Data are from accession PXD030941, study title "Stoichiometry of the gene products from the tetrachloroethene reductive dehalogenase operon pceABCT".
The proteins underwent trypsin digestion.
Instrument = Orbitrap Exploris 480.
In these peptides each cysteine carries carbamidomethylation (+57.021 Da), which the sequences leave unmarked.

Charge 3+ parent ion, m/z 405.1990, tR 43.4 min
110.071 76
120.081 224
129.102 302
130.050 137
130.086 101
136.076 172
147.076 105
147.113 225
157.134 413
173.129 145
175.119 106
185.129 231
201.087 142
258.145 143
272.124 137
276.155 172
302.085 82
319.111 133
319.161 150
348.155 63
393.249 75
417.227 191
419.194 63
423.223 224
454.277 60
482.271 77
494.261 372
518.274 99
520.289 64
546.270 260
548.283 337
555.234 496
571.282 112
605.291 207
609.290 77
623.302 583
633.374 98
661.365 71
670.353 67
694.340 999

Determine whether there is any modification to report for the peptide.
Yes. To be listed: oxidation on M3.

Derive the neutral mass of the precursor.
It is 1212.575 Da, since (m/z − 1.00728) × 3 gives that value.

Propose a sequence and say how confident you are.
RLM(+15.99)EIGCYR - good

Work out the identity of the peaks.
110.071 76 ?
120.081 224 ?
129.102 302 ?
130.050 137 ?
130.086 101 ?
136.076 172 Imm-Y
147.076 105 ?
147.113 225 ?
157.134 413 ?
173.129 145 ?
175.119 106 y1
185.129 231 ?
201.087 142 ?
258.145 143 ?
272.124 137 ?
276.155 172 ?
302.085 82 ?
319.111 133 ?
319.161 150 ?
348.155 63 ?
393.249 75 ?
417.227 191 b3
419.194 63 ?
423.223 224 ?
454.277 60 ?
482.271 77 b4-CH4SO
494.261 372 ?
518.274 99 a4
520.289 64 ?
546.270 260 b4
548.283 337 ?
555.234 496 y4
571.282 112 ?
605.291 207 ?
609.290 77 ?
623.302 583 ?
633.374 98 ?
661.365 71 ?
670.353 67 ?
694.340 999 ?

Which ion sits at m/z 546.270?
Ion: b4. m/z: 546.270. Corresponds to the first 4 residues (RLME), charge 1+.

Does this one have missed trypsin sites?
1 missed, following R1.

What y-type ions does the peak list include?
y1 and y4.